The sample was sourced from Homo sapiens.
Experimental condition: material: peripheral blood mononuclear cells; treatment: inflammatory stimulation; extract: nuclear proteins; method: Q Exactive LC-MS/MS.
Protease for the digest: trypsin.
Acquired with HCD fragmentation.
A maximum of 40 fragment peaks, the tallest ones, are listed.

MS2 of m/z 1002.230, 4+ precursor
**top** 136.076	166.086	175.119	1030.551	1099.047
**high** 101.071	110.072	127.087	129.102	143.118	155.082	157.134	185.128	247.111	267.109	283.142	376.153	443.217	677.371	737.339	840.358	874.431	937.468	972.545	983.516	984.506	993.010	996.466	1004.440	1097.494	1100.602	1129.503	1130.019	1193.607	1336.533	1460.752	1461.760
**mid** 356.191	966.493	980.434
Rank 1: HEPYGQQYPGQGPPSGQPPYGGHQPGLYPQQPNYKR with an M+1 precursor
Certainty: toss-up
Other possibilities: none found
Measured neutral mass: 4004.891 Da (M+1 peak)
Interpreted peaks:
immonium Q	101.07
immonium H	110.07
immonium Y	136.08
y1	175.12
b2	267.11
internal PGQ	283.14
y5	677.37
b7	840.36
y8	1030.55
y19^2	1099.05
y9	1193.61
y12	1460.75
y12 M+1	1461.76